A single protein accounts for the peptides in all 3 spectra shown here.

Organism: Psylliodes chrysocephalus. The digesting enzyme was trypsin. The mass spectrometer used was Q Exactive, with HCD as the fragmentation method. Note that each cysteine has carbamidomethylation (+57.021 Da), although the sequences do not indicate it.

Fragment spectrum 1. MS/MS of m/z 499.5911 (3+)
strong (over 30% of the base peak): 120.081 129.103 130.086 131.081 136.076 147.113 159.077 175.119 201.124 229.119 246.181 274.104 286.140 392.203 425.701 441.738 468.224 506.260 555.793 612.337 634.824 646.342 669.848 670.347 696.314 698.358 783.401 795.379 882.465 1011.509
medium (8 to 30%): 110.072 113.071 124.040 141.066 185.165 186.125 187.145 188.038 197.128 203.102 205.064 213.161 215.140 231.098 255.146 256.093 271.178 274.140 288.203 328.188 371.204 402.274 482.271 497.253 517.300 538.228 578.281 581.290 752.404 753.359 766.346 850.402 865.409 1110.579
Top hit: TGDIVEVHEDGVVK (confidence 0.99)
Peak identities:
110.072 imm(H)
129.103 y1-H2O+
130.086 y1-NH3+
131.081 a2+
141.066 b2-H2O+
147.113 y1+
159.077 b2+
185.165 internal IV-CO
201.124 internal DI-CO
213.161 internal IV
229.119 internal DI
246.181 y2+
256.093 b3-H2O+
274.104 b3+
286.140 internal GDI
328.188 internal DIV
392.203 y7++
402.274 y4+
441.738 y8++
497.253 y9-H2O++
506.260 y9++
517.300 y5+
555.793 y10++
612.337 y11++
646.342 y6+
669.848 y12++
670.347 y12++ isotope
698.358 y13++
783.401 y7+
882.465 y8+
1011.509 y9+
1110.579 y10+

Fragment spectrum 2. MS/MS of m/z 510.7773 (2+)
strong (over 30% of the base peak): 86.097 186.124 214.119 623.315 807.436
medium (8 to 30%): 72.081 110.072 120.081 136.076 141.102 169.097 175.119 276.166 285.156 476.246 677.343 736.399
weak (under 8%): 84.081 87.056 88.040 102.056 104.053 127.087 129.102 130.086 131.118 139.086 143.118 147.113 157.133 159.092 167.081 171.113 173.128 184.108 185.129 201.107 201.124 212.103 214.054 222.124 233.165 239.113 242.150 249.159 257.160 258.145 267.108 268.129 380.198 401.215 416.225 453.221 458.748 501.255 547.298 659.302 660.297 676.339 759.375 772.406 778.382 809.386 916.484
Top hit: NVAIFAETR (confidence 0.99)
Peak identities:
72.081 imm(V)
86.097 imm(L/I)
87.056 a1+
102.056 imm(E)
120.081 imm(F)
143.118 internal VA-CO
157.133 internal AI-CO
171.113 internal VA
175.119 y1+
185.129 internal AI
186.124 a2+
214.119 b2+
257.160 a3+
268.129 b3-NH3+
276.166 y2+
285.156 b3+
476.246 y4+
623.315 y5+
736.399 y6+
807.436 y7+

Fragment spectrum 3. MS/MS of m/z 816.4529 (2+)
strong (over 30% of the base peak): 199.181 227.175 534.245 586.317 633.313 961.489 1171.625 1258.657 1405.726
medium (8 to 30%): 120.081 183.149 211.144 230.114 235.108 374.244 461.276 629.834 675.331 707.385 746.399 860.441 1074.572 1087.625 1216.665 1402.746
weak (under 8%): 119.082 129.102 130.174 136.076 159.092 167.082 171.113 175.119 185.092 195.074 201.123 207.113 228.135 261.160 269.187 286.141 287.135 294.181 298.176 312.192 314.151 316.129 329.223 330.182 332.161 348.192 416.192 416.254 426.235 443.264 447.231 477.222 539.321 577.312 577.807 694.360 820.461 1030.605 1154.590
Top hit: LIFSPITNLVGGNMR (confidence 0.99)
Peak identities:
120.081 imm(F)
167.082 internal SP-H2O
175.119 y1+
183.149 internal PI-CO
185.092 internal SP
199.181 a2+
207.113 internal FS-CO
211.144 internal PI
227.175 b2+
228.135 internal NL
235.108 internal FS
261.160 internal IF
294.181 internal PIT-H2O
298.176 internal SPI
312.192 internal PIT
314.151 internal FSP-H2O
330.182 internal IFS-H2O
332.161 internal FSP
348.192 internal IFS
374.244 b3+
426.235 internal PITN
443.264 b4-H2O+
461.276 b4+
477.222 y4+
534.245 y5+
539.321 internal PITNL
577.312 y11-H2O++
577.807 y11-NH3++
586.317 y11++
629.834 y12++
633.313 y6+
694.360 y13-H2O++
746.399 y7+
860.441 y8+
961.489 y9+
1074.572 y10+
1154.590 y11-NH3+
1171.625 y11+
1258.657 y12+
1405.726 y13+

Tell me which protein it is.
long-chain-fatty-acid--CoA ligase (PSYICH_LOCUS6098, A0A9P0CQP0).

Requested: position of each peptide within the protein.
NVAIFAETR (162-170), LIFSPITNLVGGNMR (431-445), TGDIVEVHEDGVVK (560-573).

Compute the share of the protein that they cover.
Sequence coverage is 5% (38 of 718 residues).